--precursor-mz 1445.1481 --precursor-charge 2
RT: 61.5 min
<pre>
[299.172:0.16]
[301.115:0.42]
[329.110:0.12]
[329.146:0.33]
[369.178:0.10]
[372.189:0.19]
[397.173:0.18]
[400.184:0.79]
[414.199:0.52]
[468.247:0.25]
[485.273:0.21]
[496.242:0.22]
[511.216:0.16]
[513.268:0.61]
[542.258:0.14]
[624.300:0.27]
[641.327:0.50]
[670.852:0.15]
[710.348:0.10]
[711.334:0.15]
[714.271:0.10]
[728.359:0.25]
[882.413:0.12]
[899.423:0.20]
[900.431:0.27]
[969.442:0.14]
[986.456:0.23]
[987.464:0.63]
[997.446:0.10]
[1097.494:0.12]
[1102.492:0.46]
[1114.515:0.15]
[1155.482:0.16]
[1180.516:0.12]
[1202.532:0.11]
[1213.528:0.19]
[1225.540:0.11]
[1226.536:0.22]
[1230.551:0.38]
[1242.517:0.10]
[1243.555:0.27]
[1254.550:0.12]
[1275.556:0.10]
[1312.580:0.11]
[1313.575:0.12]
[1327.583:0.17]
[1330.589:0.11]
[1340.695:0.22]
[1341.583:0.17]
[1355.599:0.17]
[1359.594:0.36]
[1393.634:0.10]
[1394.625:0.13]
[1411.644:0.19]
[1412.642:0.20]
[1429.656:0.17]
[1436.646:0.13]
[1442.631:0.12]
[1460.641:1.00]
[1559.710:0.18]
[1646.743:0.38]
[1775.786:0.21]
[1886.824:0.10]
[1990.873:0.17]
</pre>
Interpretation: VDNALQSGNSQESVTEQDSKDSTYSLS [99%]
PTMs: none; Elemental formula: C116H185N33O53; Calculated mass: 2888.2795 Da; Mass error: +0.7 ppm; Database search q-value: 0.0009; Peptide ends: one end was not made by the enzyme
Peak identities: 299.172 (NAL internal), 301.115 (DNA internal), 329.146 (b3), 372.189 (a4), 400.184 (b4), 414.199 (DNAL internal), 485.273 (a5), 496.242 (b5-NH3), 513.268 (b5), 624.300 (b6-NH3), 641.327 (b6), 710.348 (b7-H2O), 711.334 (b7-NH3), 728.359 (b7), 899.423 (b9), 900.431 (y8), 986.456 (b10), 987.464 (y9), 1097.494 (b11-NH3), 1102.492 (y10), 1114.515 (b11), 1180.516 (y22-NH3++), 1202.532 (b23-NH3++), 1213.528 (y11-NH3), 1225.540 (b12-H2O), 1226.536 (b12-NH3), 1230.551 (y11), 1243.555 (b12), 1312.580 (b13-H2O), 1313.575 (b13-H2O 13C), 1327.583 (b25-NH3++), 1330.589 (b13), 1341.583 (y12-H2O), 1359.594 (y12), 1411.644 (b14-H2O), 1412.642 (b14-NH3), 1429.656 (b14), 1436.646 (precursor-NH3++), 1442.631 (y13-H2O), 1460.641 (y13), 1559.710 (y14), 1646.743 (y15), 1775.786 (y16), 1886.824 (y17-NH3), 1990.873 (y18)

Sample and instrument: The sample under study is from Homo sapiens. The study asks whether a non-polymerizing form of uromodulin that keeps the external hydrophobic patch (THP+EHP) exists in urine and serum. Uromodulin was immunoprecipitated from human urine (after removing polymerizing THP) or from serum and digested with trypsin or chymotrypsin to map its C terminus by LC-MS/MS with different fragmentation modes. Conditions of this sample: method: Orbitrap Fusion Lumos, trypsin digest, EThcD. Protein digestion was performed with trypsin. MS2 fragmentation method: HCD.